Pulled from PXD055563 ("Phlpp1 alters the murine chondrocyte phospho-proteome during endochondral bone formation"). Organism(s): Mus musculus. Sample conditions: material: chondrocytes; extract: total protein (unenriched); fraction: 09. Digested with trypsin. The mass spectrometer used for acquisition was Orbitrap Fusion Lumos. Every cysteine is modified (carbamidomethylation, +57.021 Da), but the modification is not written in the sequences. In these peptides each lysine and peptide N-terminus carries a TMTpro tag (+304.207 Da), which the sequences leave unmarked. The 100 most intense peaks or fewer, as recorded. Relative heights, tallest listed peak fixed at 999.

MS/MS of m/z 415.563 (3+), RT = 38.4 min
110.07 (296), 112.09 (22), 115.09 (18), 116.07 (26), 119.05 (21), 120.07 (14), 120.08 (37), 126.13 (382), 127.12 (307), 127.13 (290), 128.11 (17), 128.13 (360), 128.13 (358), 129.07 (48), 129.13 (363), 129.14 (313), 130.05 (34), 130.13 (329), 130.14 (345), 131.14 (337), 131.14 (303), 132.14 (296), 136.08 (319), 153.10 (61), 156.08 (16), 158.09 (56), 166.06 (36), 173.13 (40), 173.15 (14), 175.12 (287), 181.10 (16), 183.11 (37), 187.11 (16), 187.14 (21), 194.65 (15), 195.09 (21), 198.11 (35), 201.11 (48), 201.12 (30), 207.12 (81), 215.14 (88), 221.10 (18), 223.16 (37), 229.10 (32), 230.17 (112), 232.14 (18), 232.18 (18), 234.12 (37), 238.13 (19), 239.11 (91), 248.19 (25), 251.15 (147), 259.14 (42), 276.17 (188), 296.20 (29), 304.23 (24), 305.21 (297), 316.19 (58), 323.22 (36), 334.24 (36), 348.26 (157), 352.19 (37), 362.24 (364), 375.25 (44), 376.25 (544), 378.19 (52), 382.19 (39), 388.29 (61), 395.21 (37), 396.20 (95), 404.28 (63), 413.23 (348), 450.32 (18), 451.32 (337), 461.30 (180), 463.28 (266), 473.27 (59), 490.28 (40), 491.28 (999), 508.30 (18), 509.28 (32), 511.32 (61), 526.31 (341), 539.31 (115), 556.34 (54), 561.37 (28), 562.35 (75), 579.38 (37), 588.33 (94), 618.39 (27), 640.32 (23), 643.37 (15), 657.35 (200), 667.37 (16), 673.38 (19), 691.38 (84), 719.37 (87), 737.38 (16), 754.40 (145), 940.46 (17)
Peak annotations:
y1 +R: 175.12
y2 +T: 276.17
y3 +H: 413.23
y3++: 207.12
y4 +L: 526.31
y5 +M: 657.35
y6 +P: 754.40
b1 +G: 362.24
b2 +E: 491.28
b3 +P: 588.33
b4 +M: 719.37
y1-NH3: 158.09
y2-NH3: 259.14
y3-H2O: 395.21
y3-NH3: 396.20
y3-H2O++: 198.11
y4-H2O: 508.30
y4-NH3: 509.28
y5-NH3: 640.32
y6-NH3: 737.38
b2-H2O: 473.27
a1: 334.24
a2: 463.28
a4: 691.38
internal-PM-CO: 201.11
internal-HT-H2O: 221.10
internal-LH-CO: 223.16
internal-PM: 229.10
internal-HT: 239.11
internal-LH: 251.15
internal-MLH: 382.19
imm. H: 110.07
imm. R-NH3: 112.09
intact tag: 305.21
reporter ion: 126.13
reporter ion: 127.12
reporter ion: 127.13
reporter ion: 128.13
reporter ion: 128.13
reporter ion: 129.13
reporter ion: 129.14
reporter ion: 130.13
reporter ion: 130.14
reporter ion: 131.14
reporter ion: 131.14
reporter ion: 132.14
Proposed sequence: GEPMLHTR
Posterior probability: 99%
Molecular formula: C47[13C]7H90N14[15N]2O15S
Monoisotopic mass: 1243.6668 Da
Intensity explained: 73%
Bond coverage: 7 of 7
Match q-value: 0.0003
Protein: RNA polymerase II subunit A C-terminal domain phosphatase (Ctdp1, Q7TSG2)
Position in protein: 217-224
Observed mass: 1243.667 Da
Order not fixed by the main ion series: none